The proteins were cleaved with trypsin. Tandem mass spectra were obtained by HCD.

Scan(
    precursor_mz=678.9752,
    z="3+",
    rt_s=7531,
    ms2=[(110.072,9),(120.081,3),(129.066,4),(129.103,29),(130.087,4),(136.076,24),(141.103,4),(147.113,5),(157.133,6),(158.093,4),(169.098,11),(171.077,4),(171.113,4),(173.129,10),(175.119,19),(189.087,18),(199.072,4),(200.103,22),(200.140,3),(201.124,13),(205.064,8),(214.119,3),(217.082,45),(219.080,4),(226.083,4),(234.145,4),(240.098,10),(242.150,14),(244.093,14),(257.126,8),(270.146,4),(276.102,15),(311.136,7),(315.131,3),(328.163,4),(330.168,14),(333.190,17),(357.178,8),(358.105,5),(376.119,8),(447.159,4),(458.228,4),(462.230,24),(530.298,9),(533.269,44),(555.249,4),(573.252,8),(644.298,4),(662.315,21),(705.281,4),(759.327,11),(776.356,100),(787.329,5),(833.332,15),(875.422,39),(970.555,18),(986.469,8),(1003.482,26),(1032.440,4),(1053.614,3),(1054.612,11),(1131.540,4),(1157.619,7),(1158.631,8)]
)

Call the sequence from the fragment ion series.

Since the precursor at m/z 678.9752 has charge 3+, its neutral mass is 2033.904 Da.

The y-ion series, read from the C-terminus, with a start of 19.018 (water plus a proton):
y1 175.119: +156.101 = R
y3 333.190: +158.071 = a gap that could be A + S, or G + T
y4 462.230: +129.040 = E
y5 533.269: +71.039 = A
y6 662.315: +129.046 = E
y7 776.356: +114.041 = N
y8 875.422: +99.066 = V
y9 1003.482: +128.060 = Q
y10 1131.540: +128.058 = Q
Spacing between the final y ion and MH+: 903.37 = an unresolved gap

Reading the b ions from the N-terminus, with a proton (1.007) as the start:
b2 217.082: +216.075 = a gap that could be D + T, or E + S
b3 330.168: +113.086 = L/I
b4 458.228: +128.060 = Q
b5 573.252: +115.024 = D
b7 833.332: +260.080 = a gap that could be E + M
b9 1032.440: +199.108 = a gap that could be A + Q

Joining the ladders at b 833.332 and y 1131.540: 71.05 = A

What the steps support is <216.075>LQD<260.080>AQQVNEAE<158.071>R; they leave the rest open. I and L are not distinguished.

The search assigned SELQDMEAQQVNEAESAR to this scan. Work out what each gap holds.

Gap 216.075 -> SE (216.075)
Gap 260.080 -> ME (260.083)
Gap 158.071 -> SA (158.069)
The peptide's calculated mass is 2033.896 Da.

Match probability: 0.99
Annotated peaks: 175.119 is y1; 333.190 is y3; 462.230 is y4; 533.269 is y5; 662.315 is y6; 776.356 is y7; 875.422 is y8; 1003.482 is y9; 1131.540 is y10; 217.082 is b2; 330.168 is b3; 458.228 is b4; 573.252 is b5; 833.332 is b7; 1032.440 is b9; 158.093 is y1-NH3; 644.298 is y6-H2O; 759.327 is y7-NH3; 986.469 is y9-NH3; 199.072 is b2-H2O; 555.249 is b5-H2O; 189.087 is a2; 200.103 is AQ internal; 214.119 is VN internal; 242.150 is LQ internal; 244.093 is QD internal; 257.126 is QQ internal; 315.131 is NEA internal; 328.163 is AQQ internal; 357.178 is LQD internal; 358.105 is DME-H2O internal; 376.119 is DME internal; 447.159 is DMEA internal